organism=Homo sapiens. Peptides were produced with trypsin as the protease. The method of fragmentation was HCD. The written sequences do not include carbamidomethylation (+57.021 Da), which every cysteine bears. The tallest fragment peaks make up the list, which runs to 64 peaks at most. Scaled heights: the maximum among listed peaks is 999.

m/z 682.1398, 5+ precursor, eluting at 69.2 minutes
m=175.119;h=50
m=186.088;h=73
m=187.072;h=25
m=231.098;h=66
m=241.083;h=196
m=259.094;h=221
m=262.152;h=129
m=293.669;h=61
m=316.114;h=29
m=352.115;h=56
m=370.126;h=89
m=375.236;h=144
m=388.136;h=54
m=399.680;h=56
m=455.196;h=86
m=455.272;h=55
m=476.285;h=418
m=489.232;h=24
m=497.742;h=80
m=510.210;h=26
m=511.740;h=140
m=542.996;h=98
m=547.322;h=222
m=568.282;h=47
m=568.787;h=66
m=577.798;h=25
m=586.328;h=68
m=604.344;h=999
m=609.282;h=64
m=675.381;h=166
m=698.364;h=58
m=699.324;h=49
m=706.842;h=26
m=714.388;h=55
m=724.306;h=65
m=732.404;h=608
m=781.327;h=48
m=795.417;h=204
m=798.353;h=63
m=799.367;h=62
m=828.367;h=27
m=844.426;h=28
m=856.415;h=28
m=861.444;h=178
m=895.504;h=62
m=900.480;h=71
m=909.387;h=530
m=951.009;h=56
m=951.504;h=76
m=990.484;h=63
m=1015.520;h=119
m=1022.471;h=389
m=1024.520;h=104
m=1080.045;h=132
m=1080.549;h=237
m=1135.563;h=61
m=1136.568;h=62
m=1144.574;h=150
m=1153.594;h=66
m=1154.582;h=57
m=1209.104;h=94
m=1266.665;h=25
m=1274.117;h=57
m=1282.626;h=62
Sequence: AWDHVDGQILGQLRPLTEEEEEEGAGATLSR
Estimated probability: 99%
Mods: none | Formula: C145H228N42O53 | Calculated mass: 3405.6437 Da | Cleavages seen: 23 of 30 | Protein match: Baculoviral IAP repeat-containing protein 7 (BIRC7, Q96CA5) | Residues: 47-77 | Taxon: Homo sapiens | Precursor neutral mass: 3405.663 Da
Fragment annotation:
y1: 175.119
y2: 262.152
y3: 375.236
y4: 476.285
y5: 547.322
y6: 604.344
y7: 675.381
y8: 732.404
y9: 861.444
y10: 990.484
y21²⁺: 1136.568
b4: 510.210
b5: 609.282
b6: 724.306
b7: 781.327
b8: 909.387
b8²⁺: 455.196
b9: 1022.471
b9²⁺: 511.740
b10: 1135.563
b10²⁺: 568.282
b14²⁺: 795.417
b16²⁺: 900.480
b17²⁺: 951.009
b18²⁺: 1015.520
b19²⁺: 1080.045
b20²⁺: 1144.574
b21²⁺: 1209.104
y6-H2O: 586.328
y6-H2O²⁺: 293.669
y8-H2O: 714.388
y9-NH3: 844.426
internal GQ: 186.088
internal EG: 187.072
internal TE: 231.098
internal EE-H2O: 241.083
internal EE: 259.094
internal EEG: 316.114
internal EEE-H2O: 370.126
internal EEE: 388.136
internal GQLR: 455.272
internal PLTEEE: 699.324
b17²⁺ M+1: 951.504
b19²⁺ M+1: 1080.549